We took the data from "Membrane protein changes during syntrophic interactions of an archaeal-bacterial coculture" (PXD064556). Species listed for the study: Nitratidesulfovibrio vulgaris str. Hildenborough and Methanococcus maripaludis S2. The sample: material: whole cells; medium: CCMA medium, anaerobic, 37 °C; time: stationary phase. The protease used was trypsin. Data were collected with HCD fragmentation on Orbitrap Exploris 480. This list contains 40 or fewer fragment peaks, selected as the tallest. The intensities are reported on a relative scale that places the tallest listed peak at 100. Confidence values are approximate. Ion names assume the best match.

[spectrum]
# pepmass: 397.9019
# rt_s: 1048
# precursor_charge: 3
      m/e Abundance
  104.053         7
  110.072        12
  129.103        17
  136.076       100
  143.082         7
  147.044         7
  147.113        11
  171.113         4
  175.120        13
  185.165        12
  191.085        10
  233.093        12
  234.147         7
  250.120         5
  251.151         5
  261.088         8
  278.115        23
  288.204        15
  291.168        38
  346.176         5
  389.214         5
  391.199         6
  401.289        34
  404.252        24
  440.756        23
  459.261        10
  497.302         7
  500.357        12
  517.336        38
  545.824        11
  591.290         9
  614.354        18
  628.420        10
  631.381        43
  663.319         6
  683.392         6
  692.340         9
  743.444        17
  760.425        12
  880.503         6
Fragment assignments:
175.120	y1 +R
288.204	y2 +I
401.289	y3 +I
500.357	y4 +V
628.420	y6 +GA
743.444	y7 +D
880.503	y8 +H
440.756	y8^2
497.302	y9^2 +L
545.824	y10^2 +P
692.340	b7
171.113	a2
591.290	internal PLHDGA
110.072	immonium H
Peptide: TPLHDGAVIIR
Estimated confidence: 0.99
Elemental formula: C53H90N16O15
Theoretical neutral mass: 1190.6772 Da
Error: +5.6 ppm
Intensity explained: 29%
Bond coverage: 9 of 10
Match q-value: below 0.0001
Source protein: Diadenylate cyclase (dacA, Q72CK3)
Protein's organism: Nitratidesulfovibrio vulgaris
Neutral mass: 1190.684 Da
Another precursor seems to contribute: YNLIGSK/2 at m/z 397.73, with y1 147.113, y2 234.147, b2 278.115, y3 291.168, b3 391.199, y4 404.252, y5 517.336, y6 631.381